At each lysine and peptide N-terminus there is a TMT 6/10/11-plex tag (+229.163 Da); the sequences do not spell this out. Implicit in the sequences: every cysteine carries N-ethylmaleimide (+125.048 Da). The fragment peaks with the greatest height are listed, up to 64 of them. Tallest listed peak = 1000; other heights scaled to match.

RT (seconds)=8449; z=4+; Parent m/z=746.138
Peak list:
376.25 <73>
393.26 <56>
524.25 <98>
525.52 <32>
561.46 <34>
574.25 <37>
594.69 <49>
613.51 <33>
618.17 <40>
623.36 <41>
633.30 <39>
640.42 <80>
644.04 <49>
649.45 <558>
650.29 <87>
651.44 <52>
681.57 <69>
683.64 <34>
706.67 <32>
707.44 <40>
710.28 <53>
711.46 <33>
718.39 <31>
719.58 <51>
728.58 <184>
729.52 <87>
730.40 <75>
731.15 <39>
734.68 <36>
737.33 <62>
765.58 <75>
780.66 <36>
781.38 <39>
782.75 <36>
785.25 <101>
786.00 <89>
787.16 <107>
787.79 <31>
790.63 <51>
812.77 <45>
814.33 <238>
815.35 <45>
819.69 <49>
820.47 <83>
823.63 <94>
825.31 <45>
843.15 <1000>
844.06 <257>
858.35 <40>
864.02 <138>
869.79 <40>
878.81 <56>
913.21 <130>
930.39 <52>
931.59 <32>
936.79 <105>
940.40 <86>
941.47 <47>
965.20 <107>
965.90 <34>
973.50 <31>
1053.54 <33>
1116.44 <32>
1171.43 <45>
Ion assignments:
y_3+: 393.26
y_4+: 524.25
y_5+: 623.36
y_6+: 710.28
y_7+: 825.31
y_8+: 940.40
y_9+: 1053.54
y_11++: 649.45
y_15++: 913.21
b_5+: 737.33
b_12++: 785.25
b_13++: 843.15
b_15++: 965.20
y_8+ M+1: 941.47
Interpretation: TLPPVHLVACALDPM[+15.9949]LDDSVMFAR [99%]
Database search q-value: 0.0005
Organism: Mus musculus
Order not fixed by the main ion series: T1-V5, H6-A9, C10-L12, P14-M15, F22-R24

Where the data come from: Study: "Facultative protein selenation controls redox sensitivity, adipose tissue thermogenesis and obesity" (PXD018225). Sampled organism(s): Mus musculus. Protein cleavage by trypsin. Instrument and fragmentation method: LTQ Orbitrap Velos, CID. The fragment scans are low resolution (about ±0.5 m/z).